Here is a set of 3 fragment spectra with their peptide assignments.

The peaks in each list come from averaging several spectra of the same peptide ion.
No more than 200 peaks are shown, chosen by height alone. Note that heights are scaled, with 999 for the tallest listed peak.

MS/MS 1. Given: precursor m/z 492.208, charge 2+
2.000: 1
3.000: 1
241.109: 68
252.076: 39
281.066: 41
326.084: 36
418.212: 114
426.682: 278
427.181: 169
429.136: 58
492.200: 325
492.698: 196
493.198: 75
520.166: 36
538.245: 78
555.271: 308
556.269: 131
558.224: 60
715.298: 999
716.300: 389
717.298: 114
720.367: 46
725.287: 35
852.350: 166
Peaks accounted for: 241.109 [a2] | 418.212 [y3] | 426.682 [y6++] | 427.181 [y6++ M+1] | 429.136 [b3] | 492.200 [prec++] | 492.698 [prec++ M+1] | 493.198 [prec++ M+2] | 538.245 [y4-NH3] | 555.271 [y4] | 556.269 [y4 M+1] | 715.298 [y5] | 716.300 [y5 M+1] | 717.298 [y5 M+2] | 852.350 [y6]
Best hit: MHC(+57.02)HGWR, 99%

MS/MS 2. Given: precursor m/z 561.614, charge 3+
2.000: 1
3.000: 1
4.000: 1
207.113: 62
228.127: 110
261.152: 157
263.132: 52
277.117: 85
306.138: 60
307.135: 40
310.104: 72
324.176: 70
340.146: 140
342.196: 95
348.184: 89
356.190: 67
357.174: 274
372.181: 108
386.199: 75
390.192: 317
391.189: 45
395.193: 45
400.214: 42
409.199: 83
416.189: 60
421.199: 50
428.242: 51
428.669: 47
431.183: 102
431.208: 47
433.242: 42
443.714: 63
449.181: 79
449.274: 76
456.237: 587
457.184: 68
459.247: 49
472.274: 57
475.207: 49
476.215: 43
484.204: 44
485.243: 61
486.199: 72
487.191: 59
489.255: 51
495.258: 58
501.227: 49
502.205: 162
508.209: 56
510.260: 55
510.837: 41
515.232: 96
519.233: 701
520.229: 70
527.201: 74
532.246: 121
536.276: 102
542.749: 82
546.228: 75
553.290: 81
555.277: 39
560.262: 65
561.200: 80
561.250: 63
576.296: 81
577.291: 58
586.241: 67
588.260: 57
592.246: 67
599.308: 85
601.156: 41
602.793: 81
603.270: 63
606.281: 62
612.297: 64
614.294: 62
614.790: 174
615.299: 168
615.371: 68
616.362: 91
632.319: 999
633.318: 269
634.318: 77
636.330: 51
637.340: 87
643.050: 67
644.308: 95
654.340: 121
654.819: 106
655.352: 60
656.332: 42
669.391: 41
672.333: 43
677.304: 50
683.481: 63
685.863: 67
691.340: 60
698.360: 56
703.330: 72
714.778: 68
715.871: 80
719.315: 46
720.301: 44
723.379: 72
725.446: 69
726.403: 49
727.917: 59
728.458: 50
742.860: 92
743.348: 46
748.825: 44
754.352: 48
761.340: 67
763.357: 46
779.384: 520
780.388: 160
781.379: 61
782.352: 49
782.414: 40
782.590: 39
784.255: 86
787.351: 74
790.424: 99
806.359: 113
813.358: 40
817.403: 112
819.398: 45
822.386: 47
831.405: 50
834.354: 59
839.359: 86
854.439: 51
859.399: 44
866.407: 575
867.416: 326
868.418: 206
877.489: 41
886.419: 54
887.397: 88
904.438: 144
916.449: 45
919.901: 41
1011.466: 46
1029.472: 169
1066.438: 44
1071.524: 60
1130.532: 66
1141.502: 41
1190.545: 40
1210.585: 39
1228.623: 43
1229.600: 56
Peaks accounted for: 228.127 [b2] | 261.152 [y2] | 340.146 [b3-NH3] | 342.196 [internal-LEV] | 348.184 [internal-SFL] | 357.174 [b3] | 372.181 [y3-H2O] | 390.192 [y3] | 391.189 [y3 M+1] | 428.242 [a4] | 456.237 [b4] | 501.227 [y4-H2O] | 502.205 [y4-NH3] | 515.232 [y8++] | 519.233 [y4] | 520.229 [y4 M+1] | 536.276 [b5-NH3] | 553.290 [b5] | 614.294 [y10++] | 632.319 [y5] | 633.318 [y5 M+1] | 634.318 [y5 M+2] | 636.330 [b6-H2O] | 654.340 [b6] | 654.819 [y11-H2O++] | 655.352 [b6 M+1] | 779.384 [y6] | 780.388 [y6 M+1] | 781.379 [y6 M+2] | 817.403 [b7] | 866.407 [y7] | 867.416 [y7 M+1] | 868.418 [y7 M+2] | 886.419 [b8-H2O] | 887.397 [b8-NH3] | 904.438 [b8] | 1011.466 [y8-H2O] | 1029.472 [y8] | 1130.532 [y9]
Best hit: NLEVPTYSFLEENK, 99%

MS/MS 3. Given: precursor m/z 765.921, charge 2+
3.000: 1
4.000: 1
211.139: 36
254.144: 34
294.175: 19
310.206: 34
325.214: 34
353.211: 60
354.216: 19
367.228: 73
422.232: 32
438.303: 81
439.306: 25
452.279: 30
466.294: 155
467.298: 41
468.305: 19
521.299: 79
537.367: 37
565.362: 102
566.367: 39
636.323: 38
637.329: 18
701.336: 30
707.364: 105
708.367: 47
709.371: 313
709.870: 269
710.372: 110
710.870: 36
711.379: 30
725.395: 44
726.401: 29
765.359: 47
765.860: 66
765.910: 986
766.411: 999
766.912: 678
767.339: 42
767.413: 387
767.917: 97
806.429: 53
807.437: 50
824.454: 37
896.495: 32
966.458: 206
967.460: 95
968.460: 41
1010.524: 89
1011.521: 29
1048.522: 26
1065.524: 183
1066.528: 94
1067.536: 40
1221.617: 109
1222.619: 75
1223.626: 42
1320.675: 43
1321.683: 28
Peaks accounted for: 211.139 [b2] | 254.144 [internal-PVG] | 294.175 [y2] | 310.206 [b3] | 353.211 [internal-PVGV] | 354.216 [internal-PVGV M+1] | 367.228 [b4] | 422.232 [y3] | 438.303 [a5] | 439.306 [a5 M+1] | 452.279 [internal-PVGVV] | 466.294 [b5] | 467.298 [b5 M+1] | 468.305 [b5 M+2] | 521.299 [y4] | 537.367 [a6] | 565.362 [b6] | 566.367 [b6 M+1] | 636.323 [y5] | 637.329 [y5 M+1] | 707.364 [y6] | 708.367 [y6 M+1] | 709.371 [y13++] | 709.870 [y13++ M+1] | 710.372 [y13++ M+2] | 710.870 [y13++ M+3] | 725.395 [b7] | 726.401 [b7 M+1] | 765.910 [prec++] | 766.411 [prec++ M+1] | 766.912 [prec++ M+2] | 767.413 [prec++ M+3] | 806.429 [y7] | 807.437 [y7 M+1] | 824.454 [b8] | 966.458 [y8] | 967.460 [y8 M+1] | 968.460 [y8 M+2] | 1010.524 [b10] | 1011.521 [b10 M+1] | 1065.524 [y9] | 1066.528 [y9 M+1] | 1067.536 [y9 M+2] | 1221.617 [y11] | 1222.619 [y11 M+1] | 1223.626 [y11 M+2] | 1320.675 [y12] | 1321.683 [y12 M+1]
Best hit: LPVGVVC(+57.02)VADVQFK, 99%

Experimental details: Biological source: Zea mays. The fragments were produced by CID.